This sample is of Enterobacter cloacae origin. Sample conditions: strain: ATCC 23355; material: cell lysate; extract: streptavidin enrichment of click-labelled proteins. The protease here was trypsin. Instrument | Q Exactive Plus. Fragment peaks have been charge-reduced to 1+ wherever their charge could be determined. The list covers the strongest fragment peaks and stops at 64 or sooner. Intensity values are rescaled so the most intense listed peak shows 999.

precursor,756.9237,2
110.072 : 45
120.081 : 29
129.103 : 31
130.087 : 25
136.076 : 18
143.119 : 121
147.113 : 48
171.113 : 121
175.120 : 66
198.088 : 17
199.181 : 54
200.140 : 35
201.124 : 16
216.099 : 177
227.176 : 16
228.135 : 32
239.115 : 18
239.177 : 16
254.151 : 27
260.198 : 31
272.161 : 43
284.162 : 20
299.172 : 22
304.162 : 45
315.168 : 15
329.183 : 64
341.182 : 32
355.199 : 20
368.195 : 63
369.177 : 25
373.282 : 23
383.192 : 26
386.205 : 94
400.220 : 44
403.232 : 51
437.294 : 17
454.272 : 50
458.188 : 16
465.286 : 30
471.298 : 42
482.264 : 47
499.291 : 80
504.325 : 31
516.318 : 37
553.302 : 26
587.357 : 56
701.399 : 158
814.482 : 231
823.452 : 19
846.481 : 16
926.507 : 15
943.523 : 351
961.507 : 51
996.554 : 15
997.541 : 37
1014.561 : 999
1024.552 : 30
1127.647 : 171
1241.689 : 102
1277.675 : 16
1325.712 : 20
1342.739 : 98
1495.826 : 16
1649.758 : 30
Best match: AVTNIAELNALVER
Reliability: firm
Mods: none
Formula: C65H113N19O22
Calculated monoisotopic mass: 1511.8308 Da
Mass error: +1.4 ppm
Residues whose order the peaks leave open: A1-V2
Interpreted peaks: a(2) (143.119) | b(2) (171.113) | y(1) (175.120) | TN-H2O internal (198.088) | NI-CO internal (200.140) | VT internal (201.124) | TN internal (216.099) | NI internal (228.135) | b(3)-H2O (254.151) | b(3) (272.161) | NIA internal (299.172) | y(2) (304.162) | VTN internal (315.168) | TNI internal (329.183) | b(4)-H2O (368.195) | b(4)-NH3 (369.177) | b(4) (386.205) | TNIA internal (400.220) | y(3) (403.232) | a(5) (471.298) | b(5)-NH3 (482.264) | b(5) (499.291) | y(4) (516.318) | b(6)-NH3 (553.302) | y(5) (587.357) | y(6) (701.399) | y(7) (814.482) | b(9) (926.507) | y(8) (943.523) | y(9)-H2O (996.554) | b(10) (997.541) | y(9) (1014.561) | y(10) (1127.647) | y(11) (1241.689) | y(12)-NH3 (1325.712) | y(12) (1342.739)